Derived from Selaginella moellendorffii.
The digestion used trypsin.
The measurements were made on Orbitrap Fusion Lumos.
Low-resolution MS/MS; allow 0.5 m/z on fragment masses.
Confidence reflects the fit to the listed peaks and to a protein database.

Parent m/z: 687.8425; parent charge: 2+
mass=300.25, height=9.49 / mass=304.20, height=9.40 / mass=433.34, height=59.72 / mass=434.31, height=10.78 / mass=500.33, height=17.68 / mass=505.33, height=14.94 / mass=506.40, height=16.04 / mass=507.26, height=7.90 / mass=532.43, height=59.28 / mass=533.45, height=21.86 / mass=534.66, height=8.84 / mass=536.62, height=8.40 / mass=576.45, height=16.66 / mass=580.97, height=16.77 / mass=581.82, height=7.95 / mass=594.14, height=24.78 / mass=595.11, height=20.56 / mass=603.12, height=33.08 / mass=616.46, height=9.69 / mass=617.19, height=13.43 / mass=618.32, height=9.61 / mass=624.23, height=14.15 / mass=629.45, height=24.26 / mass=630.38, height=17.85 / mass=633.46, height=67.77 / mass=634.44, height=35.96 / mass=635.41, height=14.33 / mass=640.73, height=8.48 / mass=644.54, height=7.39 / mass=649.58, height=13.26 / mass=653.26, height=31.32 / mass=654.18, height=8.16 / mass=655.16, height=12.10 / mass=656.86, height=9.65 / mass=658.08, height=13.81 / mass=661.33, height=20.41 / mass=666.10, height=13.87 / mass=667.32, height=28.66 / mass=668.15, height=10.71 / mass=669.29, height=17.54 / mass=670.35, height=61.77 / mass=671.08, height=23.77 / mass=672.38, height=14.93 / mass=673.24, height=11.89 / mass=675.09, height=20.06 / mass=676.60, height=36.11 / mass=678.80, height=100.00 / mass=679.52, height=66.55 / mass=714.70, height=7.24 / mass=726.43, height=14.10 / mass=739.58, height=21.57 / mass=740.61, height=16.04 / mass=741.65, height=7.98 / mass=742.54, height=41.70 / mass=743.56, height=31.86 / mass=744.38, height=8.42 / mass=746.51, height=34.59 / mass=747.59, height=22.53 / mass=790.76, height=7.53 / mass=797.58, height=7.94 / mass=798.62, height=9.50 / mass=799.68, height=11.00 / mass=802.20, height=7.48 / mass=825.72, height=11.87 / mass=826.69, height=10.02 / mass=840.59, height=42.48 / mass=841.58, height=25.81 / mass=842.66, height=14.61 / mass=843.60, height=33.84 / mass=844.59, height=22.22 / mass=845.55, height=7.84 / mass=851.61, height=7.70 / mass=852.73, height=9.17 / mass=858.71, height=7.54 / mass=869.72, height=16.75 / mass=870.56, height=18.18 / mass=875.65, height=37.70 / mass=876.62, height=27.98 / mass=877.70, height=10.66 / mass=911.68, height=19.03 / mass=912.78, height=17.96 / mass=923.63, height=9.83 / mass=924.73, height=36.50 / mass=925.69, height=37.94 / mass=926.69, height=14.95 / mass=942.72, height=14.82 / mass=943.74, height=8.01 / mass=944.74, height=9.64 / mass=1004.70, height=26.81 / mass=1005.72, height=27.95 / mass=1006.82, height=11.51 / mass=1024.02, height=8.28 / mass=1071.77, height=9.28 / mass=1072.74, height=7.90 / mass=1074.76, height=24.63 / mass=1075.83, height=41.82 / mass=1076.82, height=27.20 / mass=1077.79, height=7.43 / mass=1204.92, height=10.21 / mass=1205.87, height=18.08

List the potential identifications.
AVEAEELTVEER [0.99]

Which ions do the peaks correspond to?
678.80 precursor-H2O²⁺, 633.46 y5, 433.34 y3, 532.43 y4, 1075.83 y9, 742.54 b7, 875.65 y7, 634.44 y5 M+1, 746.51 y6, 843.60 b8, 603.12 y10²⁺, 1076.82 y9 M+1, 1004.70 y8, 629.45 b6, 844.59 b8 M+1, 533.45 y4 M+1, 500.33 b5, 942.72 b9, 434.31 y3 M+1, 616.46 y5-NH3, 300.25 b3, 304.20 y2, 1071.77 b10, 943.74 b9 M+1, 1072.74 b10 M+1, 858.71 y7-NH3

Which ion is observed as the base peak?
The peak at m/z 678.80 is the ion precursor-H2O²⁺, which here means the whole peptide after loss of water.

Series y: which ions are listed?
y2, y3, y4, y5, y6, y7, y8, y9 and y10.

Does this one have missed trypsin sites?
The peptide contains none.